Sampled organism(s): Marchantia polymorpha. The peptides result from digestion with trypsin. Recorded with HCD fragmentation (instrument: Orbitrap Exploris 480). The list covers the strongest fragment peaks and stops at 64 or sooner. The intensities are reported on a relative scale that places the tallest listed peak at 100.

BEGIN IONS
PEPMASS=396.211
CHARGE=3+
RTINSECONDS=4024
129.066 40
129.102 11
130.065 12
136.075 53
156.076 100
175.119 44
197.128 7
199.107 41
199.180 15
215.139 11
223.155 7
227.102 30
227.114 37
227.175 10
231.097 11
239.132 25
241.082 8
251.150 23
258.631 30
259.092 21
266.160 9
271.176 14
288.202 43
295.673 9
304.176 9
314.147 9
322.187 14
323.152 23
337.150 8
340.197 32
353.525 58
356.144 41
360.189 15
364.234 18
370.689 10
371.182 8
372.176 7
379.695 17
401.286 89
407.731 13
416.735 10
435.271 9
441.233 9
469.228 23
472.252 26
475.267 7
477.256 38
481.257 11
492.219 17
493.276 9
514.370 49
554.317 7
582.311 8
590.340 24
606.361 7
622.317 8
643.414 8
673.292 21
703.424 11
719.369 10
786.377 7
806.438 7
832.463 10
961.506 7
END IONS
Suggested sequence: GAPEEILHLAH, probability 99%
Molecular formula: C53H83N15O16 | Calculated monoisotopic mass: 1185.6142 Da | Explained intensity: 45% | Bonds covered: 9 of 10 | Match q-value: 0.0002 | Precursor neutral mass: 1185.611 Da | Termini: one end was not made by the enzyme | Order not shown by the fragments: G1-A2
Explained peaks: y1 = 156.08, y9(3+) = 353.53, int(PEE) = 356.14, b2 = 129.07, y4 = 477.26, y2 = 227.11, y3 = 340.20, y8-18(2+) = 472.25, y4(2+) = 239.13, y5 = 590.34, int(PEEI) = 469.23, int(ILH) = 364.23, y3-18 = 322.19, y7-18(2+) = 407.73, y6 = 703.42, y8(2+) = 481.26, int(PEEILH) = 719.37, y7(2+) = 416.74, y7 = 832.46, int(LHLA) = 435.27, y5(2+) = 295.67, int(EILH) = 493.28, int(PEEIL) = 582.31, b4-18 = 337.15, int(EEI) = 372.18, y8 = 961.51